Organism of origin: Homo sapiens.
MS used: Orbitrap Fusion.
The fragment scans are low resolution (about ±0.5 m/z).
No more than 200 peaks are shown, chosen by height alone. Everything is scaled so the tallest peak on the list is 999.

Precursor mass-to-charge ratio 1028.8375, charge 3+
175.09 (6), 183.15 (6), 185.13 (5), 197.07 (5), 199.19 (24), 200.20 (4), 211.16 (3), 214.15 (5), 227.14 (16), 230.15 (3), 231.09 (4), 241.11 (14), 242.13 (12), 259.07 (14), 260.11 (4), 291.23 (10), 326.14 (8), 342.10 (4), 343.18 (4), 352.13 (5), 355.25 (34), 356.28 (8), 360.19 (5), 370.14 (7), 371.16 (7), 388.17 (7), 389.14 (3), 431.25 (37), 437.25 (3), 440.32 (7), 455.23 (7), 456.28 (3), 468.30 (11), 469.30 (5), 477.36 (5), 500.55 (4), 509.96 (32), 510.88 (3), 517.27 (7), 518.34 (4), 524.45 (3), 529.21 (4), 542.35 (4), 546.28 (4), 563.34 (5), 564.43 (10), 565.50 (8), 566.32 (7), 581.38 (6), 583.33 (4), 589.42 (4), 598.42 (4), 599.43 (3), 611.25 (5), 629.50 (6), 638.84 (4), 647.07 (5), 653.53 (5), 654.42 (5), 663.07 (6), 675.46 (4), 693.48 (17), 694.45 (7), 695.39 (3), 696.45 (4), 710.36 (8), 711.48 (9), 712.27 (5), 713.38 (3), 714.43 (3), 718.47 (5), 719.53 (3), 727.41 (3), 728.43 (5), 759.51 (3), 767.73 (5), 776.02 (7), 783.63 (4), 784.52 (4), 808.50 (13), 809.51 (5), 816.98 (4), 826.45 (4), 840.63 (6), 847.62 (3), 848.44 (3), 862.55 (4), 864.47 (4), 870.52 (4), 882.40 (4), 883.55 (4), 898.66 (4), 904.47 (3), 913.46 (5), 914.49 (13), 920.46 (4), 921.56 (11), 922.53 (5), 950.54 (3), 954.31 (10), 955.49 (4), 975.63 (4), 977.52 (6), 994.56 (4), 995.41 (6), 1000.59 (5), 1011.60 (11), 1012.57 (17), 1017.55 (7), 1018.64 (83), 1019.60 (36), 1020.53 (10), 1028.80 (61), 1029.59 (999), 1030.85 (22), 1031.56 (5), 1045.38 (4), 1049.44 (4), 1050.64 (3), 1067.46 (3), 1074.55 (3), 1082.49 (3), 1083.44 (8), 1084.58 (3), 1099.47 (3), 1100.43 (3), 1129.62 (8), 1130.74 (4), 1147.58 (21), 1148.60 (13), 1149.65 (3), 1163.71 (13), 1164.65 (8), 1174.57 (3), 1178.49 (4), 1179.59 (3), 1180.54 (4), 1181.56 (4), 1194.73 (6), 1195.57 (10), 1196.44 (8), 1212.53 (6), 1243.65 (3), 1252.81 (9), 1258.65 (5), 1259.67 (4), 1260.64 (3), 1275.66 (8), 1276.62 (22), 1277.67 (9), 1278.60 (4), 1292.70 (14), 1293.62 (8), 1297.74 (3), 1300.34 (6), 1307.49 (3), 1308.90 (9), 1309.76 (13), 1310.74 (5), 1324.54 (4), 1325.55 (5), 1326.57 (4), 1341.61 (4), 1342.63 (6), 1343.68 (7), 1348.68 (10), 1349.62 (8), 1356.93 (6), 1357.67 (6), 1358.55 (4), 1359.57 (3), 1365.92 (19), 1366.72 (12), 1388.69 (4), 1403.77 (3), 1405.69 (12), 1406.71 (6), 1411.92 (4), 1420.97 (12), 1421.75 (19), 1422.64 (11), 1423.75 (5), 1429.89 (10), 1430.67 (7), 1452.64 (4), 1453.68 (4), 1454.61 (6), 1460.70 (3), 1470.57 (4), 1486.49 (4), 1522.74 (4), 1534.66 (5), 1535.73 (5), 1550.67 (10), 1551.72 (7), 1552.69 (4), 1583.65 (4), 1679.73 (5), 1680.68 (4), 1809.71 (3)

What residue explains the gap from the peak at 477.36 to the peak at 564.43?
They sit 87.07 apart, and that matches serine (S) (residue mass 87.03).

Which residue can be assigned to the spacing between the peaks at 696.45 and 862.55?
The residue matching the gap of 166.10 is arginine (R) with a heavy SILAC label, residue mass 166.11.

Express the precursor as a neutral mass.
3083.491 Da [(m/z − 1.00728) × 3].

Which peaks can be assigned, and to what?
291.23 -> y2; 477.36 -> y4; 564.43 -> y5; 693.48 -> y6; 808.50 -> y7; 921.56 -> y8; 1018.64 -> y9; 509.96 -> y9++; 1147.58 -> y10; 1276.62 -> y11; 1405.69 -> y12; 1252.81 -> y21++; 1365.92 -> y23++; 1429.89 -> y24++; 227.14 -> b2; 355.25 -> b3; 468.30 -> b4; 581.38 -> b5; 696.45 -> b6; 862.55 -> b7; 1163.71 -> b10; 1292.70 -> b11; 1421.75 -> b12; 711.48 -> b12++; 1550.67 -> b13; 776.02 -> b13++; 1082.49 -> b18++; 675.46 -> y6-H2O; 1000.59 -> y9-H2O; 1129.62 -> y10-H2O; 1258.65 -> y11-H2O; 1275.66 -> b11-NH3; 1403.77 -> b12-H2O; 199.19 -> a2; 356.28 -> b3 iso1; 694.45 -> y6 iso1; 809.51 -> y7 iso1; 922.53 -> y8 iso1; 1019.60 -> y9 iso1; 1130.74 -> y10-H2O iso1; 1148.60 -> y10 iso1; 1164.65 -> b10 iso1; 1259.67 -> y11-H2O iso1; 1277.67 -> y11 iso1; 1293.62 -> b11 iso1; 1406.71 -> y12 iso1; 1422.64 -> b12 iso1; 1551.72 -> b13 iso1

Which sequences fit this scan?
{"LLQIIDR(+10)DGEEEEEEEEPLDESSVK(+8)K(+8)": "99%"}